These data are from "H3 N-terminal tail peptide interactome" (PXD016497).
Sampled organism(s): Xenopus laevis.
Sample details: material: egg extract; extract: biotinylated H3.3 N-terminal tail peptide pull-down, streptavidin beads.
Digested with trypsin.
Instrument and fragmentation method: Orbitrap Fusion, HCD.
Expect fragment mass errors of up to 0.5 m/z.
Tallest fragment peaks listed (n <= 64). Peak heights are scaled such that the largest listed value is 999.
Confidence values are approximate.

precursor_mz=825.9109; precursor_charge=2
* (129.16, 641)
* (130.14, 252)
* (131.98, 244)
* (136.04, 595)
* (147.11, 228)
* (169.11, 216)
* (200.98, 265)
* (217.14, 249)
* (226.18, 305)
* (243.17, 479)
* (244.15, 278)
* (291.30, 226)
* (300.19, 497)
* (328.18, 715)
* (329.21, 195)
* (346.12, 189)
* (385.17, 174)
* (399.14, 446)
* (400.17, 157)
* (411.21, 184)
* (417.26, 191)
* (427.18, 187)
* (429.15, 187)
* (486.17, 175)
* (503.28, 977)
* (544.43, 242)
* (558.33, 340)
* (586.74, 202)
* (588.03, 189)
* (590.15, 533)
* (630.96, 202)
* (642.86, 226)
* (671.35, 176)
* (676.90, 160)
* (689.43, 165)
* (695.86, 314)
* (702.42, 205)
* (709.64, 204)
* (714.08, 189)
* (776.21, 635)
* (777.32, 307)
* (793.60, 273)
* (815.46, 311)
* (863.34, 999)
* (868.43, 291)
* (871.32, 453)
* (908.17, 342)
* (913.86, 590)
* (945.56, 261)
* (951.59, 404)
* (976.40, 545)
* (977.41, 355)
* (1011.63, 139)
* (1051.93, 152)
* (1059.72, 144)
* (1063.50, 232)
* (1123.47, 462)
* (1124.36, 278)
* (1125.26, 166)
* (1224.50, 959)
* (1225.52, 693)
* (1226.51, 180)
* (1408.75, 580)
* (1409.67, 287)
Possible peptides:
1. VGGGGVTFLSWSPDGSK	near certain
Chemical formula: C74H111N19O24
Monoisotopic mass: 1649.8049 Da
Precursor mass error: +1.4 ppm
Matched intensity: 44%
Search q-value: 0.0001
Order not shown by the fragments: V1-G5, P13-D14, G15-S16
Peak identities:
y8: 863.34
y5: 503.28
y11: 1224.50
b5: 328.18
y11 13C: 1225.52
a2 or y1-H2O: 129.16
y7: 776.21
y9: 976.40
y6: 590.15
y10: 1123.47
a6: 399.14
y9 13C: 977.41
y7 13C: 777.32
y10 13C: 1124.36
y2-NH3: 217.14
y1: 147.11
y3: 291.30
b6: 427.18
y5-NH3: 486.17